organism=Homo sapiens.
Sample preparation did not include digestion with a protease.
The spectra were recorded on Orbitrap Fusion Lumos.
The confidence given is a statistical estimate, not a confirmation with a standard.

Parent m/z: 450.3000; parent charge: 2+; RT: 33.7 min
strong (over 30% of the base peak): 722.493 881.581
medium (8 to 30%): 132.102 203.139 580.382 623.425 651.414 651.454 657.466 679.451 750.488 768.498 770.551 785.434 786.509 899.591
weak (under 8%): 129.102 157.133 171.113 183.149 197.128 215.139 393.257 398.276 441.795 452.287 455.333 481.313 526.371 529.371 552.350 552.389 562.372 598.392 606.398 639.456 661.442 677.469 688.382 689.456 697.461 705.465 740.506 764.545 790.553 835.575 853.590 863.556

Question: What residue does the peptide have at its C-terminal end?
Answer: Leucine or isoleucine, symbol L/I.

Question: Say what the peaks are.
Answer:
- y1, 132.102
- y2, 203.139
- y5, 529.371
- y6, 657.466
- y7, 770.551
- b5, 598.392
- b6, 697.461
- b7, 768.498
- b4-H2O, 481.313
- b5-H2O, 580.382
- b6-H2O, 679.451
- b7-H2O, 750.488
- a2, 215.139
- a7, 740.506
- p, 899.591
- int KVVA, 398.276
- int KKVV, 455.333

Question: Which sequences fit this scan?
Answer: ELKKVVAL, probability 99%

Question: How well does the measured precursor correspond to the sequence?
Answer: Expected m/z 450.2999; deviation +0.3 ppm.

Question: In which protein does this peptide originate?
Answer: Tyrosine-protein kinase BTK (BTK, Q06187), residues 215 to 222.

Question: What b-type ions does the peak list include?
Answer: b5, b6 and b7.